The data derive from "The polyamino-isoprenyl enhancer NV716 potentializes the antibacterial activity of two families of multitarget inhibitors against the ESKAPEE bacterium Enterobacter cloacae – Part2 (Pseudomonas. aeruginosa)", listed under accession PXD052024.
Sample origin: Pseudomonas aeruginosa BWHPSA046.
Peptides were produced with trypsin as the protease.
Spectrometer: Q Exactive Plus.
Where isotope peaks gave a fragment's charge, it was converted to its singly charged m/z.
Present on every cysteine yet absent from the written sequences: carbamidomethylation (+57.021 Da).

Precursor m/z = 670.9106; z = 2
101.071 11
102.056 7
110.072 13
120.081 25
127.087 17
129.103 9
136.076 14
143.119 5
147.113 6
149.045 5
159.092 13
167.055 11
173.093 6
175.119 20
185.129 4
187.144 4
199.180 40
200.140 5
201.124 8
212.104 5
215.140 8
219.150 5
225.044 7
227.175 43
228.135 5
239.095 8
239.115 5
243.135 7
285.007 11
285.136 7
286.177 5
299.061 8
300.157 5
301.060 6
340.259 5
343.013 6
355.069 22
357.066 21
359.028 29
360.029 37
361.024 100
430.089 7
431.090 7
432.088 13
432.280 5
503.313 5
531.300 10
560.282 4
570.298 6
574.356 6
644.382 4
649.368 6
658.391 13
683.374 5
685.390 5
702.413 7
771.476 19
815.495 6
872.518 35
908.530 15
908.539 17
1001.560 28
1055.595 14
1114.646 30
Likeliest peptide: ILLEGLQAALATK, tentative; or IILEGLQAALATK, tentative
Neutral mass: 1339.807 Da
Annotated peaks (best match): 147.113 -> y1 | 432.280 -> y4 | 503.313 -> y5 | 574.356 -> y6 | 702.413 -> y7 | 815.495 -> y8 | 872.518 -> y9 | 1001.560 -> y10 | 1114.646 -> y11 | 227.175 -> b2 | 340.259 -> b3 | 129.103 -> y1-H2O | 685.390 -> y7-NH3 | 199.180 -> a2 | 286.177 -> int. LAT | 300.157 -> int. LEG | 101.071 -> Imm-Q | 102.056 -> Imm-E